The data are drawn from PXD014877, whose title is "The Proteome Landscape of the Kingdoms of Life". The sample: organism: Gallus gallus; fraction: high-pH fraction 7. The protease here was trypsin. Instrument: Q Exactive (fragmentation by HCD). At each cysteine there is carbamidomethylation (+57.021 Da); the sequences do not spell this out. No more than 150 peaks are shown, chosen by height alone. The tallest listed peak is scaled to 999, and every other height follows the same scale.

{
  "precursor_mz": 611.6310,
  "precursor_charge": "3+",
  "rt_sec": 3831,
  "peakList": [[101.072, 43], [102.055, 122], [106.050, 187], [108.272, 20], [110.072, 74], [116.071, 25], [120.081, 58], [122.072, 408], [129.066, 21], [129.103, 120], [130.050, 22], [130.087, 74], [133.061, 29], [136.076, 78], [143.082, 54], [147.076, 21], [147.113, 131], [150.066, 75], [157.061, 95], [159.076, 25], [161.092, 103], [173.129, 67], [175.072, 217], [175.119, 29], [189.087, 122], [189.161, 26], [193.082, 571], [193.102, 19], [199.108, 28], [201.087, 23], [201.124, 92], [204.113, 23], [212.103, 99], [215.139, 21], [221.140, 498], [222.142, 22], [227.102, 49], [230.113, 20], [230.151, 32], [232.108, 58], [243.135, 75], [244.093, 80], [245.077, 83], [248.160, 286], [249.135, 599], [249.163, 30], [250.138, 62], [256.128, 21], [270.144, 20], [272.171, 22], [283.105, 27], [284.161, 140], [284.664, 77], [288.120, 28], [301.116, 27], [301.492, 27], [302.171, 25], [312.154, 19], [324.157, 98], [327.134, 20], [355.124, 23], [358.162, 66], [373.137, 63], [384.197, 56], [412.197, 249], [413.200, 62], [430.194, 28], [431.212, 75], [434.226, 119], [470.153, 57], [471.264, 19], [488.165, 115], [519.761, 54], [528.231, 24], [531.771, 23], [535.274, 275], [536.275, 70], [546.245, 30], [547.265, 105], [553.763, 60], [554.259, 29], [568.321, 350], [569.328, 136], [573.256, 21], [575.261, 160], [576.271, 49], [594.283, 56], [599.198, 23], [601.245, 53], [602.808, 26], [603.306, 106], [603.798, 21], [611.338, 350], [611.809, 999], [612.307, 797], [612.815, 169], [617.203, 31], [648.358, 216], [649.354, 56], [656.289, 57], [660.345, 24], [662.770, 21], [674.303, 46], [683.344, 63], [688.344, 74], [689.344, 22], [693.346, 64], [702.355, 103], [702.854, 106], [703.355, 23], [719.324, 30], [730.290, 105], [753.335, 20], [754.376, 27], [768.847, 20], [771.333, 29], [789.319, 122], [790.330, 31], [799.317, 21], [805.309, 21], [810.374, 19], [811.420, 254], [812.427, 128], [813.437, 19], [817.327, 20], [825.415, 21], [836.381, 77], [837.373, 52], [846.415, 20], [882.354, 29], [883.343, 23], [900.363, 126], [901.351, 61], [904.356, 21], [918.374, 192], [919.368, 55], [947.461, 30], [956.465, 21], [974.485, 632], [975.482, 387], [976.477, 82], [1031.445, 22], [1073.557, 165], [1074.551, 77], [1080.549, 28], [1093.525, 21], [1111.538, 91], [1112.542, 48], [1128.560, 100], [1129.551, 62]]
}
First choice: GTAAEPPEPGTAADPAQPR, probability 0.90
Modified residues: none | Formula: C77H121N23O29 | Monoisotopic mass: 1831.8701 Da | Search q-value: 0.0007 | Protein: Translation initiation factor eIF2B subunit delta (EIF2B4, A0A8V0Y022)
Ion assignments:
m/z 175.119: y1+
m/z 272.171: y2+
m/z 471.264: y4+
m/z 568.321: y5+
m/z 683.344: y6+
m/z 754.376: y7+
m/z 825.415: y8+
m/z 1080.549: y11+
m/z 702.355: y14++
m/z 159.076: b2+
m/z 230.113: b3+
m/z 430.194: b5+
m/z 753.335: b8+
m/z 531.771: y11-H2O++
m/z 693.346: y14-H2O++
m/z 212.103: b3-H2O+
m/z 101.072: Q immonium
m/z 102.055: E immonium
m/z 569.328: y5+ iso1
m/z 702.854: y14++ iso1
m/z 703.355: y14++ iso2